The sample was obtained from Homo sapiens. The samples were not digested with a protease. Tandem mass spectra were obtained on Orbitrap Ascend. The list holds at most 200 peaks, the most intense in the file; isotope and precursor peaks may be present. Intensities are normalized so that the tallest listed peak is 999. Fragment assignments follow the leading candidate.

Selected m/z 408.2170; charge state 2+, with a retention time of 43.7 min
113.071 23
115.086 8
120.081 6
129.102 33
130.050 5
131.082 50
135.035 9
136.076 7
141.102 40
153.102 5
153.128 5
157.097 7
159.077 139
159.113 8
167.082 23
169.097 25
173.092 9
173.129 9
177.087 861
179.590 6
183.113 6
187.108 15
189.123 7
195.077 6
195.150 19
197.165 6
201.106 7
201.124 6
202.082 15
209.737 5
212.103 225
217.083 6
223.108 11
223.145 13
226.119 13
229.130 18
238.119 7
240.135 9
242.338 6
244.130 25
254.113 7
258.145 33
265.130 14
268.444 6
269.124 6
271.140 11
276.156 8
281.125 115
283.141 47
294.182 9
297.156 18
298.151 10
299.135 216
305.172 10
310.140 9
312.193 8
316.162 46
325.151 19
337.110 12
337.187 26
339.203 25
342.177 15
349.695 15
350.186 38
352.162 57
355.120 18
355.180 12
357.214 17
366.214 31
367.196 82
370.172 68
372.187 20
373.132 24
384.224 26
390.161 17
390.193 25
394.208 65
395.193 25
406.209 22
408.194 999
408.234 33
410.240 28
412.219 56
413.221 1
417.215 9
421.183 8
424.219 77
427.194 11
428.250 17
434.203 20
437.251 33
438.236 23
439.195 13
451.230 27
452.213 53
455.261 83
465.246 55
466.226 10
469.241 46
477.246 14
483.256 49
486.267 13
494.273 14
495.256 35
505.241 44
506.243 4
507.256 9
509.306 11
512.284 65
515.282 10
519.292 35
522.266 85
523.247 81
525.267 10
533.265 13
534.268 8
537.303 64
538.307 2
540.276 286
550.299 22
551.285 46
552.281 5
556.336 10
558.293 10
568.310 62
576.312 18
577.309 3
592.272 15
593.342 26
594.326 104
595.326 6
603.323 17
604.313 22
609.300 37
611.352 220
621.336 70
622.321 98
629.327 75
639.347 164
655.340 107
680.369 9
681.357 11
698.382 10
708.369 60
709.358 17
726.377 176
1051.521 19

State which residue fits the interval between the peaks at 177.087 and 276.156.
The gap amounts to 99.069; the matching residue is valine (V) at residue mass 99.068.

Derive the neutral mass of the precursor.
Take the m/z, subtract 1.00728, multiply what remains by 2, and you get 814.419 Da.

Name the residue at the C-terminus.
Alanine, A.

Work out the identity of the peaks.
177.09 = y2 +SA; 276.16 = y3 +V; 169.10 = b2 +AP; 283.14 = b3 +N; 370.17 = b4 +S; 483.26 = b5 +L; 540.28 = b6 +G; 639.35 = b7 +V; 726.38 = b8 +S; 159.08 = y2-H2O; 258.15 = y3-H2O; 428.25 = y5-H2O; 515.28 = y6-H2O; 629.33 = y7-H2O; 265.13 = b3-H2O; 352.16 = b4-H2O; 465.25 = b5-H2O; 466.23 = b5-NH3; 522.27 = b6-H2O; 523.25 = b6-NH3; 621.34 = b7-H2O; 622.32 = b7-NH3; 708.37 = b8-H2O; 709.36 = b8-NH3; 141.10 = a2; 342.18 = a4; 455.26 = a5; 512.28 = a6; 611.35 = a7; 698.38 = a8; 129.10 = internal GV-CO; 157.10 = internal GV; 159.11 = internal VS-CO; 173.13 = internal SL-CO; 183.11 = internal SL-H2O; 187.11 = internal VS; 201.12 = internal SL; 202.08 = internal NS; 212.10 = internal PN; 226.12 = internal GVS-H2O; 244.13 = internal GVS; 281.13 = internal PNS-H2O; 299.14 = internal PNS; 357.21 = internal SLGV; 372.19 = internal NSLG; 412.22 = internal PNSL; 469.24 = internal PNSLG; 568.31 = internal PNSLGV; 413.22 = internal PNSL isotope

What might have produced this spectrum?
{"APNSLGVSA": "98%"}

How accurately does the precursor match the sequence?
Calculation gives m/z 408.2165, hence an error of +1.2 ppm.

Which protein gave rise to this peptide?
Hepatocyte nuclear factor 4-alpha (HNF4A, P41235), residues 50 to 58.

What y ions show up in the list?
y2 and y3.